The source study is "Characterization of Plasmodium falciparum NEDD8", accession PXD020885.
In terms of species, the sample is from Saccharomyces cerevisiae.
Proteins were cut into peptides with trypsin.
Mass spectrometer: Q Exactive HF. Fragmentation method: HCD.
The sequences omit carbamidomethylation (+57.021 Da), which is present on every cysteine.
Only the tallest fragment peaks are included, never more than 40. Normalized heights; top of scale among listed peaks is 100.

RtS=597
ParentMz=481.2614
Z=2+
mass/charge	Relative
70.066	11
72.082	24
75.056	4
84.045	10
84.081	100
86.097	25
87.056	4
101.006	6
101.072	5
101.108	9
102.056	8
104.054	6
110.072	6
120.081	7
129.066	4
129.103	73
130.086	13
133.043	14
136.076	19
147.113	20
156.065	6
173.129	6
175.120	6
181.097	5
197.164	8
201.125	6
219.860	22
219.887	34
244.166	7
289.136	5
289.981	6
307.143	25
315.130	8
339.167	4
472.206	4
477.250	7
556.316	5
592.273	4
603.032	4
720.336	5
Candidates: {"KLQDAVCK": 0.99}
Modified residues: only the fixed ones | Calculated mass: 960.5063 Da | Explained intensity: 63% | Cleavages seen: 6 of 7 | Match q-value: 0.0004 | Protein's organism: Saccharomyces cerevisiae | Residues whose order the peaks leave open: K1-L2
Ions assigned: imm. V at 72.082, imm. Q-NH3 at 84.045, imm. K-NH3 at 84.081, imm. L/I at 86.097, imm. Q at 101.072, a1 at 101.108, y1-H2O at 129.103, y1-NH3 at 130.086, imm. C(cam) at 133.043, y1 at 147.113, y2 at 307.143, int QDA at 315.130, y4 at 477.250, b5 at 556.316, y5 at 592.273, y6 at 720.336